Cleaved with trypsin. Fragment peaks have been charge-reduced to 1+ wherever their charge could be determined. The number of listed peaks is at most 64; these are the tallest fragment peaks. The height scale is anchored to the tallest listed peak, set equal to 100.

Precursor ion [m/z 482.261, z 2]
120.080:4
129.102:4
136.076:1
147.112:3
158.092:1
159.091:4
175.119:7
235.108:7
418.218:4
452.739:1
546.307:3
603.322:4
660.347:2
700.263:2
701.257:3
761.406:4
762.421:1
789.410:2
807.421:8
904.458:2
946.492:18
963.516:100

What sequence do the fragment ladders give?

The uncharged mass of the precursor at m/z 482.261 (2+) is 962.507 Da.

From a start of water plus a proton (19.018), the y ions read from the C-terminal end:
y1 175.119: +156.101 = R
y3 418.218: +243.099 = a gap that fits D + Q, or E + N, or G + W (order open)
y5 660.347: +242.129 = a gap that fits E + L/I, or K + N (order open)
y6 807.421: +147.074 = F
Gap between the last y ion and the whole peptide (MH+): 156.09 = R

Here is the b series, read from the N-terminus and starting from a proton (1.007):
b ion 546.307: +545.300 = an unread stretch
b ion 603.322: +57.015 = G
b ion 789.410: +186.088 = W
Taking water and the last b ion from MH+ leaves 156.09 = R

Partial sequence: RF[gap 242.129]GWR.

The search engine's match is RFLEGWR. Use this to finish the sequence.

242.129: LE, 242.127 by calculation
Peptide mass: 962.509 Da (calculated).

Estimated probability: 0.99
Fragment annotation: y1 +R (175.119), y3 +GW (418.218), y5 +LE (660.347), y6 +F (807.421), b4 (546.307), b5 +G (603.322), b6 +W (789.410), y1-NH3 (158.092), a6 (761.406), prec (963.516), Imm-F (120.080), Imm-W (159.091)